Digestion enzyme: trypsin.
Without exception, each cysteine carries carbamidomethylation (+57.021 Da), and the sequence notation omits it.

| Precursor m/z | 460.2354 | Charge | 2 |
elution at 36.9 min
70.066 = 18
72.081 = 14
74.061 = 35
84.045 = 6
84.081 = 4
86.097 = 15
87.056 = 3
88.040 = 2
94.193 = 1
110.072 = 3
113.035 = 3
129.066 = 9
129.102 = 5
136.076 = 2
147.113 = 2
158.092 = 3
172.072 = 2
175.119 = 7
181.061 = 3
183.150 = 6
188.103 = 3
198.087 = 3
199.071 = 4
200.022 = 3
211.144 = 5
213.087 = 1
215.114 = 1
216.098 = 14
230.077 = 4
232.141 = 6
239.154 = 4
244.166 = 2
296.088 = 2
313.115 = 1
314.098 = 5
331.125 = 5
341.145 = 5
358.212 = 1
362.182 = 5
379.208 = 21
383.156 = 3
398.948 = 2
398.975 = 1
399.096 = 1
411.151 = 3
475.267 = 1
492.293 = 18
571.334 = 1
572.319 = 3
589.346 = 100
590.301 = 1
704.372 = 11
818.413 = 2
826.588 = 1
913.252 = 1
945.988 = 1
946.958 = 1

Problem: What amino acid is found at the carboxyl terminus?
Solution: R, arginine.

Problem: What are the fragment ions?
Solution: 175.119 y1 +R | 232.141 y2 +G | 379.208 y3 +F | 492.293 y4 +I | 589.346 y5 +P | 704.372 y6 +D | 818.413 y7 +N | 216.098 b2 +TN | 331.125 b3 +D | 158.092 y1-17 | 215.114 y2-17 | 362.182 y3-17 | 475.267 y4-17 | 572.319 y5-17 | 198.087 b2-18 | 199.071 b2-17 | 313.115 b3-18 | 314.098 b3-17 | 411.151 b4-17 | 74.061 a1 | 188.103 a2 | 183.150 internal PI-28 | 211.144 internal PI | 213.087 internal DP | 230.077 internal ND | 358.212 internal PIF | 70.066 immonium P | 86.097 immonium L/I | 87.056 immonium N | 88.040 immonium D

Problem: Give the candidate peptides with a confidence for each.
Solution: TNDPIFGR (confidence 99%)

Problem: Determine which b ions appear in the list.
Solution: b2 and b3.

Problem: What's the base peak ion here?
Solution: For m/z 589.346, the assignment is y5: the last 5 residues (PIFGR), charge 1+.

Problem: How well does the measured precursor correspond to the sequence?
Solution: By calculation the m/z is 460.2352, which means an error of +0.3 ppm.

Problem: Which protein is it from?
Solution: Uncharacterized protein (G4V7X3), residues 44 to 51.